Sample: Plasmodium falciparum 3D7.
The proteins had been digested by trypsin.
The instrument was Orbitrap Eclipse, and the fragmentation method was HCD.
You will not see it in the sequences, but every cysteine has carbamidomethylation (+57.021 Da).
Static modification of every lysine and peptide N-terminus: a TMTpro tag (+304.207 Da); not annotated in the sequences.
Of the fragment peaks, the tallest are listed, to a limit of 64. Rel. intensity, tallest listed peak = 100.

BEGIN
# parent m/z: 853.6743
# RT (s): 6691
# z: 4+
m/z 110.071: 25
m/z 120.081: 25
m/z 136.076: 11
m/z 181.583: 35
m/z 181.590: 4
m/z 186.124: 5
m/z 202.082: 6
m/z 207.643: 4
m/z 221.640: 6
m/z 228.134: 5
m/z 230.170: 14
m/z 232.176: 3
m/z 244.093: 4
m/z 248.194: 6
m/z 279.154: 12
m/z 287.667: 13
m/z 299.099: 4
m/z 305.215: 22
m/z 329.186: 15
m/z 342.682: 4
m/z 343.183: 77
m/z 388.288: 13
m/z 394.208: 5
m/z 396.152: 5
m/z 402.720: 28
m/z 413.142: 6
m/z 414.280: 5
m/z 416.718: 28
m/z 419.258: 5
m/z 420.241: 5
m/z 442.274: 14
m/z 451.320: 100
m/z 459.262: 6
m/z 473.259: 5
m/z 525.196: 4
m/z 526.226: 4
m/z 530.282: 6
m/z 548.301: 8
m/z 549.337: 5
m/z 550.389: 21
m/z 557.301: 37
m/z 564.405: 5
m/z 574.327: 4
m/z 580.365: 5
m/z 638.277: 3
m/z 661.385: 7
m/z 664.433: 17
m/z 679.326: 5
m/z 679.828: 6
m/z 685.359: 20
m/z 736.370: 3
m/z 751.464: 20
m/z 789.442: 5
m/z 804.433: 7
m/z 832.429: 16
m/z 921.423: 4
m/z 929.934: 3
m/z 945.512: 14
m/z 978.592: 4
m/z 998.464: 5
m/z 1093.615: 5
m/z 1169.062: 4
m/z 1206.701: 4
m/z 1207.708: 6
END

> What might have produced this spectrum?
HDQFINS[Phospho]DNLEEEHILDNLSNVK, 0.99

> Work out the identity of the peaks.
110.071: immonium H
120.081: immonium F
202.082: internal SN
221.640: b1^2
228.134: internal IN
244.093: internal DQ
279.154: b2^2
305.215: cleaved tag
343.183: b3^2
396.152: internal EEH
414.280: a1
416.718: b4^2
442.274: b1
451.320: y1
473.259: b5^2
525.196: internal EEEH
530.282: b6^2
550.389: y2
557.301: b2
664.433: y3
679.326: b9-H3PO4^2
679.828: b9-H3PO4^2 M+1
685.359: b3
751.464: y4
804.433: a4
832.429: b4
945.512: b5
978.592: y6
1093.615: y7
1206.701: y8

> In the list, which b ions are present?
b1, b2, b3, b4, b5 and b6.